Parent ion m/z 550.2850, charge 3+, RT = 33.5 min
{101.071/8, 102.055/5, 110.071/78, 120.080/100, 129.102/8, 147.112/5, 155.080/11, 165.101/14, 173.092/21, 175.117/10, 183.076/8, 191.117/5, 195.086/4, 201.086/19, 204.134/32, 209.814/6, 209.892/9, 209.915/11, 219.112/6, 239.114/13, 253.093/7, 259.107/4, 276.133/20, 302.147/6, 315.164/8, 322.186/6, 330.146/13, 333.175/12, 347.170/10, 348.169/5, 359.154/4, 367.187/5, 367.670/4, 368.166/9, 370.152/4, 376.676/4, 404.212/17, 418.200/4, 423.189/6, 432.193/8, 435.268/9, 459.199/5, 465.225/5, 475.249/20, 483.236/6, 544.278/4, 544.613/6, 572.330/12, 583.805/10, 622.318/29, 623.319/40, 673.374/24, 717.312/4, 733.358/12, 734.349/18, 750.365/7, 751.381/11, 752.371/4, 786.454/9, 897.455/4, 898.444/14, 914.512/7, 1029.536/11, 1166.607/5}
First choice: HTMIHDQITHLFR (0.99)
Modified residues: none
Chemical formula: C73H113N23O19S
Monoisotopic mass: 1647.8304 Da
Error: +1.7 ppm
Matched intensity: 46%
Bonds covered: 11 of 12
Order not shown by the fragments: H1-T2
Peak identities: 101.071 immonium Q | 110.071 immonium H | 120.080 immonium F | 175.117 y1 | 239.114 b2 | 253.093 int. HD | 322.186 y2 | 359.154 b6-H2O++ | 368.166 b6++ | 370.152 b3 | 423.189 b7-H2O++ | 432.193 b7++ | 435.268 y3 | 465.225 b4-H2O | 483.236 b4 | 544.278 prec-H2O+++ | 544.613 prec-NH3+++ | 572.330 y4 | 583.805 y9++ | 673.374 y5 | 717.312 b6-H2O | 786.454 y6 | 914.512 y7 | 1029.536 y8 | 1166.607 y9
Looks chimeric with: EAFQFAAEGK, charge 2, m/z 549.27; its peaks: 147.112 y1 | 201.086 b2 | 204.134 y2 | 333.175 y3 | 404.212 y4 | 475.249 y5 | 622.318 y6

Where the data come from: The digestion used trypsin. Run on Q Exactive HF.